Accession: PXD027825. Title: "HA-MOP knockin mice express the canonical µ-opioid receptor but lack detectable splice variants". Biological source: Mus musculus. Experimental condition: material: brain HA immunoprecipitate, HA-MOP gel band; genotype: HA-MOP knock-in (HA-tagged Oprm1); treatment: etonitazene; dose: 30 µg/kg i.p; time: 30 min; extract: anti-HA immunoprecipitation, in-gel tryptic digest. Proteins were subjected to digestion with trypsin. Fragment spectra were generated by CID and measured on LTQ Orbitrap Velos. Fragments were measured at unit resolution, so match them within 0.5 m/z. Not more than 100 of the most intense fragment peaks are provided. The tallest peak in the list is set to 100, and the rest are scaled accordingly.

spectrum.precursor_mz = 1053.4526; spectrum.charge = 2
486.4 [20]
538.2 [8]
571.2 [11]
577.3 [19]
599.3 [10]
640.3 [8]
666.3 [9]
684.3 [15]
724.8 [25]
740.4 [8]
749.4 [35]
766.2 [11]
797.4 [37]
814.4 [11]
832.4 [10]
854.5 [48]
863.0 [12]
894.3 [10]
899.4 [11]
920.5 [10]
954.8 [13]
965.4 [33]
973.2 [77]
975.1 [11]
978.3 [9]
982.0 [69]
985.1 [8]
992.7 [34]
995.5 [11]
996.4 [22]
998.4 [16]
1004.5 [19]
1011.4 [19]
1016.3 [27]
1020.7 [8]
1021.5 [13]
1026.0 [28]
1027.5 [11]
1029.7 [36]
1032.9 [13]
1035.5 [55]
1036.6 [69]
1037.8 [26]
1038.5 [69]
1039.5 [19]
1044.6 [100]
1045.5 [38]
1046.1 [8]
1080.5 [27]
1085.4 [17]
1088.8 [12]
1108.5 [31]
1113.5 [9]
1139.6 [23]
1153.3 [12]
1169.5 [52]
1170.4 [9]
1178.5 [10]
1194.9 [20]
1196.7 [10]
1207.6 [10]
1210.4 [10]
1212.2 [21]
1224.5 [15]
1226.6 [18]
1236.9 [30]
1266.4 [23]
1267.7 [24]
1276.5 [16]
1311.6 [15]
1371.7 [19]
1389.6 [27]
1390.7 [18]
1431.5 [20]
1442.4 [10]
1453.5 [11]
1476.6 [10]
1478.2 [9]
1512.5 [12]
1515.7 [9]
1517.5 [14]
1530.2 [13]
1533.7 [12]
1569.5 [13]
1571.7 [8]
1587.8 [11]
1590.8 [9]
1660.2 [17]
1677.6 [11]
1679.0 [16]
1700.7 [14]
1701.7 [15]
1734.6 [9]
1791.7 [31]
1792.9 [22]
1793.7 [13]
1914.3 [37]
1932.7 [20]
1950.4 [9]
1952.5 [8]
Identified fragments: y_7 = 577.3, y_8 = 740.4, y_9 = 797.4, y_10 = 854.5, y_12 = 998.4, p-H2O++ = 1044.6, a_14 = 1080.5, b_14 = 1108.5, y_15 = 1169.5, y_15 isotope = 1170.4, b_15-NH3 = 1178.5, y_16 = 1226.6, y_17 = 1389.6, y_17 isotope = 1390.7, y_18 = 1476.6, y_19-H2O = 1515.7, y_19 = 1533.7, y_20 = 1590.8, y_21 = 1677.6, b_22 = 1700.7, b_22 isotope = 1701.7, y_22 = 1734.6, y_23 = 1791.7
Assignment: GSR[Methyl]GGSGGSYGGGGSGGGYGGGSGSR, 85%
Chemical formula: C81H124N32O35; Matched intensity: 26%; Backbone bonds with an ion: 15 of 25; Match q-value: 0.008; Protein: Keratin, type I cytoskeletal 9 (KRT9, P35527); Position in protein: 488-513; Residues whose order the peaks leave open: G1-R3, S15-G16, S23-R26